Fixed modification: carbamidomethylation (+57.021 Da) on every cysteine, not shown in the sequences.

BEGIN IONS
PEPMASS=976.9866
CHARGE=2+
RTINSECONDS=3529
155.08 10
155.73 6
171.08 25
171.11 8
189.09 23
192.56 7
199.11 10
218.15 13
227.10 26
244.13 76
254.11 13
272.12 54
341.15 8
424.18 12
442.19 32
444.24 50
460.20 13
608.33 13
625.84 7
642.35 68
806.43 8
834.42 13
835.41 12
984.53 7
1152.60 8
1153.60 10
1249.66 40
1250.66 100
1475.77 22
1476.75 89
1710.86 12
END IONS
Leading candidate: STTSTPEPPAGWVPTPEAK
Conf.: probable, 90%
Monoisotopic mass: 1951.9527 Da; Error: +3.0 ppm; Intensity explained: 47%; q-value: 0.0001; Measured neutral mass: 1951.959 Da
Peak identities: y6 = 642.35 | b3-H2O = 272.12 | y4 = 444.24 | y12 = 1249.66 | int PE = 227.10 | b2-H2O = 171.08 | b2 = 189.09 | y14 = 1475.77 | y2 = 218.15 | b5-H2O = 460.20 | y11 iso1 = 1153.60 | int TP = 199.11 | y11 = 1152.60 | int TP-CO = 171.11 | y9 = 984.53

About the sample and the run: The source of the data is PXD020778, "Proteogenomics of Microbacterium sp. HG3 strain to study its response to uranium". Sample organism: Microbacterium sp. Sample conditions: strain: HG3. Digestion protease: trypsin. The instrument was Q Exactive HF.